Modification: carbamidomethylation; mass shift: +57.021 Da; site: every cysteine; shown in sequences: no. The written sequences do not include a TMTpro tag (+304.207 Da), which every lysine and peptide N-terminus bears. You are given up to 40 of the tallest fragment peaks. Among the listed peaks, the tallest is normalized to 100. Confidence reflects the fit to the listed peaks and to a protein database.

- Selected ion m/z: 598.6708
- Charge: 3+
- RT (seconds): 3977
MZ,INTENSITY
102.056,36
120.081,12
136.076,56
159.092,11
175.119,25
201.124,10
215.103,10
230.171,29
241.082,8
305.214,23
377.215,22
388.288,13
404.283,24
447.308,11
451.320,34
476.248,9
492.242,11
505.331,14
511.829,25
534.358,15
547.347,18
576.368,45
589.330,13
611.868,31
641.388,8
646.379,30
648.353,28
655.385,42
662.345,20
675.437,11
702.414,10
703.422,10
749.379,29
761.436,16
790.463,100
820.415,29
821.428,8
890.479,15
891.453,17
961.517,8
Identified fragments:
mz,ion
175.119,y1 +R
377.215,y3 +TT
492.242,y4 +D
662.345,y6 +GI
749.379,y7 +S
820.415,y8 +A
891.453,y9 +A
404.283,b1 +V
505.331,b2 +T
576.368,b3 +A
675.437,b4 +V
790.463,b5 +D
305.214,cleaved tag
Hits:
* VTAVDLAASGIDTTR (prob. 0.99)
Modified residues: only the fixed ones; Explained intensity: 42%; Backbone bonds with an ion: 12 of 14; Precursor neutral mass: 1792.991 Da

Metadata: The origin of the sample is Arabidopsis thaliana. Sample details: material: seedlings; medium: MS solid medium. Digestion: trypsin. The instrument in this experiment was Q Exactive HF; ions were fragmented by HCD.